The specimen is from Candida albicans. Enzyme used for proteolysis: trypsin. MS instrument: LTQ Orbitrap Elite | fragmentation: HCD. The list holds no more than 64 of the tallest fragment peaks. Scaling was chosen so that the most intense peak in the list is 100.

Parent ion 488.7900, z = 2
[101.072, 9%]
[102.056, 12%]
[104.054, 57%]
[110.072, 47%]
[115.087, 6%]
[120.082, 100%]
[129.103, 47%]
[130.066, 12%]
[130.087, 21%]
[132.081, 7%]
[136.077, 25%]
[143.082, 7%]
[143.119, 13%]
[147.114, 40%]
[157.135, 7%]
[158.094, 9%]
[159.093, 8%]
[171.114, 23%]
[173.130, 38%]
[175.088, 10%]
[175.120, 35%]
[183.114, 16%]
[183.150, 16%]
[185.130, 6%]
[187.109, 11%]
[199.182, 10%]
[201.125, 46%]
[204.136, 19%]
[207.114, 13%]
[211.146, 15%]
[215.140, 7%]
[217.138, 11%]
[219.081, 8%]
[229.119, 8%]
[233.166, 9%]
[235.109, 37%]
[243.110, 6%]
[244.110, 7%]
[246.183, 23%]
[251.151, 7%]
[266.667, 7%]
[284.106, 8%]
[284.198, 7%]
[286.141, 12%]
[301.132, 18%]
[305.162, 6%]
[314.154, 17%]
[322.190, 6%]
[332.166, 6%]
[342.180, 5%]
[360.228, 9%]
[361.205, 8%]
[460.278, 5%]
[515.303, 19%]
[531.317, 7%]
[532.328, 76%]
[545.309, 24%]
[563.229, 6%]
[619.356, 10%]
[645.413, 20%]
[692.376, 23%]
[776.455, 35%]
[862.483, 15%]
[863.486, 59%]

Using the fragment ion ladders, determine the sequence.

For precursor m/z 488.7900 and charge 2+: neutral mass 975.565 Da.

y ions in order from the C-terminus, measured from water plus a proton (19.018):
y1 175.120: +156.102 = R
y2 322.190: +147.070 = F
y4 532.328: +210.138 = a gap, perhaps L/I + P
y5 645.413: +113.085 = L/I
y6 776.455: +131.042 = M
y7 863.486: +87.031 = S
End of the y ladder to MH+: 113.09 = L/I

The b series is read from the N-terminus and starts from a proton (1.007):
b2 201.125: +200.118 = a gap, perhaps L/I + S, or T + V
b3 332.166: +131.041 = M

From these steps alone: LSML(210.138 Da)FR. Read L as L or I.

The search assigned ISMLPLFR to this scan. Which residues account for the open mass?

PL accounts for the 210.138 gap (calc. 210.137).
Calculated mass 975.558 Da; observed 975.565 Da.

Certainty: 0.99
What each peak is: 104.054 -> immonium M | 120.082 -> immonium F | 158.094 -> y1-17 | 173.130 -> a2 | 175.120 -> y1 | 183.114 -> b2-18 | 183.150 -> int(LP-28) | 201.125 -> b2 | 211.146 -> int(LP) | 219.081 -> int(SM) | 266.667 -> y4^2+ | 305.162 -> y2-17 | 314.154 -> b3-18 | 322.190 -> y2 | 332.166 -> b3 | 515.303 -> y4-17 | 532.328 -> y4 | 645.413 -> y5 | 776.455 -> y6 | 863.486 -> y7